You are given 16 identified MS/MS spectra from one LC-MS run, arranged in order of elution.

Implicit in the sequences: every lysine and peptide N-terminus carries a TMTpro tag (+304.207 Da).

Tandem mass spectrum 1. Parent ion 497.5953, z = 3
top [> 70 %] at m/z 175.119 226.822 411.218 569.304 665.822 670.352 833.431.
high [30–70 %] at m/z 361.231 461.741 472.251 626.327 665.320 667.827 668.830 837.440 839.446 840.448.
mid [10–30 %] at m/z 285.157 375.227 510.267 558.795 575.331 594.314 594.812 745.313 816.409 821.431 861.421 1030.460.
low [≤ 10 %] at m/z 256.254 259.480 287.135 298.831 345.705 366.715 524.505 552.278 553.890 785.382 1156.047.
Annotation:
y1 175.119
y5 569.304
y6 670.352
b4(2+) 411.218
b5(2+) 461.741
y4 472.251
y9 1030.460
b4 821.431
y5(2+) 285.157
b6(2+) 510.267
b7(2+) 558.795
b2-17 575.331
b8(2+) 594.314
y7 785.382
y5-17 552.278
y2-17 287.135
Likeliest peptide: RMNDTPPAER
Certainty: 99%
Not ruled out: none
Neutral mass: 1489.764 Da; Stretches of unproven order: M2-N3

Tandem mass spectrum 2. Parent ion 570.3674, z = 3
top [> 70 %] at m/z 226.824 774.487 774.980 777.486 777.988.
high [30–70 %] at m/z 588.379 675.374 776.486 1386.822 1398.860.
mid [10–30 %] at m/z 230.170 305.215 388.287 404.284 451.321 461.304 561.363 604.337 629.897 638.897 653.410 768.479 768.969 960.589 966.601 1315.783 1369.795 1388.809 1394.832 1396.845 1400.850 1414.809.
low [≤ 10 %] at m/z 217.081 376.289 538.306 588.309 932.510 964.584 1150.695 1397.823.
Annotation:
y2 588.379
y1 451.321
b5(2+) 561.363
b1 404.284
intact tag 305.215
y6(2+) 653.410
b6(2+) 629.897
b2 461.304
a1 376.289
Likeliest peptide: VGIKDHK
Certainty: 95%
Not ruled out: none
Neutral mass: 1708.080 Da; Stretches of unproven order: I3-D5

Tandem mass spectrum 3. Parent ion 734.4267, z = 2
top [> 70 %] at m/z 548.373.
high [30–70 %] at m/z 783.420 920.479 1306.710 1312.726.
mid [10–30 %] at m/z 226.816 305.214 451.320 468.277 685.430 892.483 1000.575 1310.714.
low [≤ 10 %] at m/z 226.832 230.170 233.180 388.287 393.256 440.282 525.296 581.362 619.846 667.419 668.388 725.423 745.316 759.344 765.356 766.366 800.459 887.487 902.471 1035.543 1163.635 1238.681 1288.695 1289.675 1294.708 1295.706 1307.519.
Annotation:
y2 548.373
b4 783.420
b5 920.479
y3 685.430
b1 468.277
a5 892.483
y1 451.320
intact tag 305.214
y6 1000.575
y5 887.487
b2 581.362
a1 440.282
y3-18 667.419
precursor-18(2+) 725.423
b3 668.388
y4 800.459
b5-18 902.471
Likeliest peptide: YLSDHPK
Certainty: 99%
Not ruled out: none
Neutral mass: 1466.839 Da; Stretches of unproven order: none

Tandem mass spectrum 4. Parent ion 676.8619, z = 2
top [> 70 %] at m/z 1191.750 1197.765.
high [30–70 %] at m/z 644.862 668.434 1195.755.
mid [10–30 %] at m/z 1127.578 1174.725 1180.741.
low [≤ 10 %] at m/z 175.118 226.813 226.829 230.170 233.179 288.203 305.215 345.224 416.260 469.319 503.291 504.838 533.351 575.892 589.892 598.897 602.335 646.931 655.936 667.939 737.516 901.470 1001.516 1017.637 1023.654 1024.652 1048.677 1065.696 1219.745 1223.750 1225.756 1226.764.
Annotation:
precursor-64(2+) 644.862
y1 175.118
y2 288.203
b6-64 1001.516
intact tag 305.215
y7 901.470
Likeliest peptide: M(+15.99)QLNEELR
Certainty: 90%
Not ruled out: none
Neutral mass: 1351.709 Da; Stretches of unproven order: Q2-E6
Likely co-fragmented peptide: KISAGIR (2+, m/z 676.95): y3 345.224, y4 416.260, y5 503.291, b5 1065.696

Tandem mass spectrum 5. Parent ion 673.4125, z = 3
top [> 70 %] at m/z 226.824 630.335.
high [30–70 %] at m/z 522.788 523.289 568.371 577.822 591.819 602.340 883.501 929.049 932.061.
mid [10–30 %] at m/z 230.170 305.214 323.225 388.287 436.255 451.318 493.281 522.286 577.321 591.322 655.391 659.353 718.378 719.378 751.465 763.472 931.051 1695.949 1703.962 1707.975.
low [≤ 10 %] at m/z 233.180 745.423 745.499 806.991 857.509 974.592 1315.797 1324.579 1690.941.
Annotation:
y8 883.501
b5(2+) 568.371
intact tag 305.214
y11(2+) 763.472
b9-18(2+) 751.465
y12(2+) 806.991
y9 1315.797
Likeliest peptide: TSPLKPVSTVQPR
Certainty: 90%
Not ruled out: none
Neutral mass: 2017.216 Da; Stretches of unproven order: P3-L4, P6-R13

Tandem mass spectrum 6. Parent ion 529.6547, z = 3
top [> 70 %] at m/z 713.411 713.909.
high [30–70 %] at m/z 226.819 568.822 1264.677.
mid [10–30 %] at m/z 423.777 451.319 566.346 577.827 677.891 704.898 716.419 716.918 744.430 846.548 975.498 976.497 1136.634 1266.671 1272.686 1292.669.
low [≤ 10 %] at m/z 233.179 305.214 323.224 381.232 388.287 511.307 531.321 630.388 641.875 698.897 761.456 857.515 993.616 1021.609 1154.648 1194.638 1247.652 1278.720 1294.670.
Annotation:
y3 713.411
b7(2+) 568.822
y1 451.319
y2 566.346
b4-17 744.430
b7 1136.634
intact tag 305.214
b4(2+) 381.232
b4 761.456
b3-17 630.388
b6(2+) 511.307
a6 993.616
b2-17 531.321
b6 1021.609
b5-17 857.515
Likeliest peptide: RSVNIFDK
Certainty: 99%
Not ruled out: none
Neutral mass: 1585.942 Da; Stretches of unproven order: R1-N4

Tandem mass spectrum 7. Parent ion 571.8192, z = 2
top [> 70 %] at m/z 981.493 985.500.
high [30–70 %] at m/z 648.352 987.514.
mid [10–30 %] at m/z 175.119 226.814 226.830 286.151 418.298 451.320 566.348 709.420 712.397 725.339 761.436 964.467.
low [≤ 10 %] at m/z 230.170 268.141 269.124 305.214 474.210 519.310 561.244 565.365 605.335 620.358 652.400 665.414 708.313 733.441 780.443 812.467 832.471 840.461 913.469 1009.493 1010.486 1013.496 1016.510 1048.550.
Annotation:
b4 709.420
y1 175.119
b1 418.298
y2-17 286.151
y6 725.339
intact tag 305.214
b5 840.461
b2 565.365
y6-17 708.313
b3 652.400
a5 812.467
y5-17 561.244
y4-17 474.210
Likeliest peptide: LFSGMQR
Certainty: 99%
Not ruled out: none
Neutral mass: 1141.624 Da; Stretches of unproven order: none
Likely co-fragmented peptide: VDEIATDVDK (3+, m/z 571.66): y1 451.320, b2 519.310, y2 566.348, b3 648.352, y3 665.414, b4 761.436, y4 780.443, b5 832.471, b7 1048.550

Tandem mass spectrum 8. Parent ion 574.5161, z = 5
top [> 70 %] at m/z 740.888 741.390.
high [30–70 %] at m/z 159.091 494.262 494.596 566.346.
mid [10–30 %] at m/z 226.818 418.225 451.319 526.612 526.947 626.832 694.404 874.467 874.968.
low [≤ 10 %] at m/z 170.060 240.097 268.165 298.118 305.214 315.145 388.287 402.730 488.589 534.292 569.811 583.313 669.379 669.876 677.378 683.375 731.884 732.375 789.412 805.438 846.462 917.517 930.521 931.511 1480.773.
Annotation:
b10(2+) iso1 741.390
b10(2+) 740.888
b10(3+) iso1 494.596
b10(3+) 494.262
imm(W) 159.091
y2 566.346
b13(2+) iso1 874.968
y1 451.319
y3 694.404
b13(2+) 874.467
b8(3+) 418.225
b11(3+) iso1 526.947
b11(3+) 526.612
b8(2+) 626.832
b6(2+) 534.292
b9(2+) 683.375
y4-17 805.438
b10-17(2+) 732.375
internal PLG 268.165
b7(2+) 569.811
b11(2+) 789.412
y3-17 677.378
b13(3+) 583.313
intact tag 305.214
y4-18(2+) 402.730
b10-18(2+) 731.884
internal WQ 315.145
b10 1480.773
b5 930.521
Likeliest peptide: FRGHQHANLDPLGLWQQDK
Certainty: 99%
Not ruled out: none
Neutral mass: 2867.544 Da; Stretches of unproven order: F1-Q5, L12-G13, L14-Q16

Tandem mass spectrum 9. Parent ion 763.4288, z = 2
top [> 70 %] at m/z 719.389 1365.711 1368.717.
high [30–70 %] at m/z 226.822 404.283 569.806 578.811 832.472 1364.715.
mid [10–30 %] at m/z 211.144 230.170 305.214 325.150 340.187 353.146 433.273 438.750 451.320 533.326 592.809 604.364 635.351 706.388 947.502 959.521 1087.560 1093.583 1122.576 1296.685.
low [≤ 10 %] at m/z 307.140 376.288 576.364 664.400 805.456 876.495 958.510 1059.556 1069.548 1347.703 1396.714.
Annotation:
intact tag 305.214
b1 433.273
y11 1093.583
b3 635.351
b4 706.388
b6 876.495
b5 805.456
Likeliest peptide: QMAAVAFASVAR
Certainty: 90%
Not ruled out: none
Neutral mass: 1524.843 Da; Stretches of unproven order: M2-A3, F7-R12

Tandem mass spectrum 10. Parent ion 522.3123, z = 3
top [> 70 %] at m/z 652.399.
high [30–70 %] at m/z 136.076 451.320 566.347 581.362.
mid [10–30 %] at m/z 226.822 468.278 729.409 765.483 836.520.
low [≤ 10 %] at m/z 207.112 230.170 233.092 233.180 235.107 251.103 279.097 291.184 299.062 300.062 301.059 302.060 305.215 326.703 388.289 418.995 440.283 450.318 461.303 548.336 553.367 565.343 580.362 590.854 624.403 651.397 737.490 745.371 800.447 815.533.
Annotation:
b3 652.399
y2 566.347
y1 451.320
b2 581.362
imm(Y) 136.076
b4 765.483
b1 468.278
y3 729.409
b5 836.520
intact tag 305.215
y4 800.447
internal AY-28 207.112
a3 624.403
a1 440.283
a2 553.367
internal YD 279.097
a4 737.490
internal YD-28 251.103
internal AY 235.107
y2-18 548.336
Likeliest peptide: YIALAYDK
Certainty: 99%
Not ruled out: none
Neutral mass: 1563.915 Da; Stretches of unproven order: none

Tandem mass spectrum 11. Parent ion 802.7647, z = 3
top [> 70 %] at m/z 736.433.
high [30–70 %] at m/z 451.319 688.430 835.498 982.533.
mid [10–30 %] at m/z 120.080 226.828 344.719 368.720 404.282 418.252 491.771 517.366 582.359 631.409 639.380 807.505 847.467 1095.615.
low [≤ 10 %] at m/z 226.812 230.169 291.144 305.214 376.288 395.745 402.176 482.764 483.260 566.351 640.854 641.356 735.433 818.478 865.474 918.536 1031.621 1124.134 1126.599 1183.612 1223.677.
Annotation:
y4 736.433
b4 688.430
b5 835.498
y1 451.319
b6 982.533
imm(F) 120.080
y4(2+) 368.720
b1 404.282
y3 639.380
b2 517.366
y2 582.359
b7 1095.615
a5 807.505
y5-18 847.467
b3 631.409
intact tag 305.214
b6-64 918.536
y5 865.474
y9 1183.612
a1 376.288
b7-64 1031.621
b5-17 818.478
b8 1223.677
Likeliest peptide: VINGFM(+15.99)IQGGGFEPGMK
Certainty: 99%
Not ruled out: none
Neutral mass: 2405.272 Da; Stretches of unproven order: G9-F12

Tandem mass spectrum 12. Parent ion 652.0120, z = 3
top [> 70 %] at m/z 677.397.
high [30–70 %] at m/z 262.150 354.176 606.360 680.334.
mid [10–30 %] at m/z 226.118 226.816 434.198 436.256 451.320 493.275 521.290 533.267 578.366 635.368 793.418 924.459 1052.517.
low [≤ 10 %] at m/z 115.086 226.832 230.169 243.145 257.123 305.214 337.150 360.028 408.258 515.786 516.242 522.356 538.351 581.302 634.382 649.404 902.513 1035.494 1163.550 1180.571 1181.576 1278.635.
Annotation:
b4 677.397
b3 606.360
y2 262.150
internal PQQ 354.176
y6 680.334
b2 493.275
y7 793.418
internal PQ 226.118
y8 924.459
a3 578.366
y5 533.267
y9 1052.517
y4 434.198
b1 436.256
a4 649.404
b6 902.513
y10-17 1163.550
y9-17 1035.494
intact tag 305.214
internal QQ 257.123
y10 iso1 1181.576
a1 408.258
y10 1180.571
y5-17 516.242
Likeliest peptide: MGIAPQQMLFVGDSR
Certainty: 99%
Not ruled out: none
Neutral mass: 1953.014 Da; Stretches of unproven order: G12-D13, S14-R15

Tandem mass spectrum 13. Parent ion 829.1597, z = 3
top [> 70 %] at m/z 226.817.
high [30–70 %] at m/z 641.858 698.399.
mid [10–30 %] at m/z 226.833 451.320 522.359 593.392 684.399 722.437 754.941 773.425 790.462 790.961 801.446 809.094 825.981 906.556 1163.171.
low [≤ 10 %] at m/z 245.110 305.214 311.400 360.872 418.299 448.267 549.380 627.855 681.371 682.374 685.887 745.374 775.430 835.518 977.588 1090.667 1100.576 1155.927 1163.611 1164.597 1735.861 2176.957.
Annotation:
b7(2+) 698.399
b6(2+) 641.858
y1 451.320
b9(2+) iso1 790.961
y13-18(2+) 801.446
b8(2+) 754.941
b9(2+) 790.462
y2 522.359
y3 593.392
y4 722.437
y12-17(2+) 773.425
y6 906.556
b10(2+) 825.981
y5 835.518
intact tag 305.214
y8 1090.667
y7 977.588
Likeliest peptide: KEGMNNIIAAIEAAK
Certainty: 99%
Not ruled out: none
Neutral mass: 2484.457 Da; Stretches of unproven order: K1-N6

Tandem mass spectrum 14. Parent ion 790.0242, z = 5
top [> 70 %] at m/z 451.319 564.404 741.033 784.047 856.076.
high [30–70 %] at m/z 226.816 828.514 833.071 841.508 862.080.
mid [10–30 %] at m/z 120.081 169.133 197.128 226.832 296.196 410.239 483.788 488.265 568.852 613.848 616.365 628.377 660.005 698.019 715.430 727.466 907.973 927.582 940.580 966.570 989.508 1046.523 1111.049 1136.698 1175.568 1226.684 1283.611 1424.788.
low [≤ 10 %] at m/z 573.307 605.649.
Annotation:
b18(3+) 784.047
y1 451.319
y2 564.404
b17(3+) 741.033
b19(3+) 833.071
b20(3+) 862.080
y4 841.508
b18(2+) 1175.568
b16(3+) 698.019
y3 727.466
y7 1136.698
internal PV 197.128
b15(2+) 989.508
y7(2+) 568.852
b14(2+) 907.973
b15(3+) 660.005
b20-18(2+) 1283.611
internal PVVN 410.239
b17(2+) 1111.049
y5 940.580
internal PV-28 169.133
imm(F) 120.081
b6(2+) 488.265
b16(2+) 1046.523
internal PVV 296.196
b14(3+) 605.649
Likeliest peptide: VM(+15.99)VTSHLGRPTEGEYNEEFSLLPVVNYLK
Certainty: 99%
Not ruled out: none
Neutral mass: 3945.085 Da; Stretches of unproven order: V1-H6, L7-E14, P23-V24

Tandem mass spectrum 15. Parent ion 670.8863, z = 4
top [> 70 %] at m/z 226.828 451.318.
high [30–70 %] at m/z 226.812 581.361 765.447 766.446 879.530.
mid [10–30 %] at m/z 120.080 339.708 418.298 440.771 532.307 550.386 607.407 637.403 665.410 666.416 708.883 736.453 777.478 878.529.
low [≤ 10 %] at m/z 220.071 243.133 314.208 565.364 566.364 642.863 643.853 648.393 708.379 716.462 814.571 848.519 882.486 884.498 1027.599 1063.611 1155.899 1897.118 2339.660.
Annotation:
y1 451.318
b2 581.361
y2 550.386
y3 607.407
b1 418.298
b4 777.478
y4 736.453
b5 848.519
b7 1063.611
Likeliest peptide: LYPVANTPAAMLELGVEGVK
Certainty: 90%
Not ruled out: none
Neutral mass: 2679.516 Da; Stretches of unproven order: P3-V4, N6-T7, P8-V16

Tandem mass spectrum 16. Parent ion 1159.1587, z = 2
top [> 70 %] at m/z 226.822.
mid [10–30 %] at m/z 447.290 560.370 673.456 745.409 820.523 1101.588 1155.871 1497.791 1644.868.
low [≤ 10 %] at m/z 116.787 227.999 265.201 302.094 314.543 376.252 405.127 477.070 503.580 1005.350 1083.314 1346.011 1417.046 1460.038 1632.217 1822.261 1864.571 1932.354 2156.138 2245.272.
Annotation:
y14 1497.791
b3 560.370
b4 673.456
b5 820.523
b2 447.290
y10 1101.588
y15 1644.868
b1 376.252
Likeliest peptide: AALLFPLADANVVSEDVLR
Certainty: 90%
Not ruled out: none
Neutral mass: 2316.303 Da; Stretches of unproven order: P6-D9, A10-R19

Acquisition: Digestion enzyme: trypsin. The spectra were recorded on Orbitrap Fusion Lumos.